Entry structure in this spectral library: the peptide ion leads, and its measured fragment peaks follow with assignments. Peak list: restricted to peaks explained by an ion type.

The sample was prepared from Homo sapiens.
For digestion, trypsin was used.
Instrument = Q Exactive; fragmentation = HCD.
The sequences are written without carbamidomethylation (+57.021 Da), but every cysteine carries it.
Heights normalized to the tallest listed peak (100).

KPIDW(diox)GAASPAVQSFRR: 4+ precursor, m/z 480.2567
129.067	11	internal-GA
141.103	28	internal-PA-CO
157.098	14	internal-SP-CO
158.094	11	y1-NH3+
159.078	13	internal-AS
159.093	22	W immonium
167.083	13	internal-SP-H2O
169.098	41	internal-PA
175.120	84	y1+
183.151	31	internal-PI-CO
185.093	13	internal-SP
211.145	16	internal-PI
226.157	16	b2+
256.130	16	internal-ASP
268.167	11	internal-PAV
320.853	40	y8+++
321.231	23	b3-H2O+
326.174	34	internal-PID
339.240	16	b3+
396.729	33	y6++
432.249	66	y7++
454.270	38	b4+
472.262	30	y8-NH3++
524.292	100	y9++
548.301	26	y4-NH3+
550.807	11	y10-H2O++
551.298	11	y10-NH3++
559.811	86	y10++
565.323	11	y4+
595.328	36	y11++
623.839	44	y12++
676.359	38	y5-NH3+
693.377	13	y5+
729.361	15	b6+
775.423	27	y6-NH3+
800.406	18	b7+
846.459	22	y7-NH3+
943.522	18	y8-NH3+
Certainty: highly likely, 90%

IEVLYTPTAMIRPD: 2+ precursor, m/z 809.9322
136.076	18	Y immonium
185.165	7	internal-VL-CO
201.124	4	internal-EV-CO
213.160	7	internal-VL
215.140	29	a2+
229.119	7	internal-EV
231.099	4	y2+
243.135	100	b2+
247.107	3	internal-YT-H2O
249.160	8	internal-LY-CO
265.119	5	internal-YT
277.155	9	internal-LY
324.192	4	b3-H2O+
342.203	61	b3+
360.194	6	internal-LYT-H2O
376.224	5	internal-VLY
378.203	5	internal-LYT
387.200	8	y3+
401.186	4	internal-PTAM
427.293	4	a4+
450.735	4	y8++
455.289	6	b4+
477.274	3	internal-VLYT
500.289	4	y4+
505.267	6	internal-EVLY
631.325	7	y5+
670.372	5	internal-PTAMIR
702.364	6	y6+
803.410	6	y7+
882.457	3	y8-H2O+
883.445	3	y8-NH3+
900.463	100	y8+
1001.511	54	y9+
1146.563	7	y10-H2O+
1164.576	57	y10+
1259.649	3	y11-H2O+
1277.662	24	y11+
1376.734	9	y12+
Certainty: almost certain, 99%